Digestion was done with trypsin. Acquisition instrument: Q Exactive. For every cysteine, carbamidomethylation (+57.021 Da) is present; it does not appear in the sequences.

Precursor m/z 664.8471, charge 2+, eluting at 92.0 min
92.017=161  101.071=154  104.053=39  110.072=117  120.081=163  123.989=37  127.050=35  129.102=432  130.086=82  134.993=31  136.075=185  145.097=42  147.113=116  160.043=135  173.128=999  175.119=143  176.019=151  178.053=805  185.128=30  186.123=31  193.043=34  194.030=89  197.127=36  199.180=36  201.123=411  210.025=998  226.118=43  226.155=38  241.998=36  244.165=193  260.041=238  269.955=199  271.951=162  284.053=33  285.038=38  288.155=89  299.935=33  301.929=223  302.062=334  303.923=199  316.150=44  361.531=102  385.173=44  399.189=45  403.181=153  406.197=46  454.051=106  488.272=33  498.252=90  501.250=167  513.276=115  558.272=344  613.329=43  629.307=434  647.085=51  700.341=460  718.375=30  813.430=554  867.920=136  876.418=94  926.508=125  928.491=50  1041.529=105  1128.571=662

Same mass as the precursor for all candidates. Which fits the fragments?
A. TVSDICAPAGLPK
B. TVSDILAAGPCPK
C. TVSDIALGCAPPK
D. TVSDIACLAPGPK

Select B (TVSDILAAGPCPK).

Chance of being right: 0.99
Assignments: 129.102 is y1-H2O, 130.086 is y1-NH3, 147.113 is y1, 173.128 is a2, 185.128 is internal LA, 201.123 is b2, 226.118 is internal AGP, 226.155 is y2-H2O, 244.165 is y2, 288.155 is b3, 316.150 is internal SDI, 385.173 is b4-H2O, 403.181 is b4, 498.252 is b5-H2O, 501.250 is y4, 558.272 is y5, 629.307 is y6, 700.341 is y7, 813.430 is y8, 926.508 is y9, 1041.529 is y10, 1128.571 is y11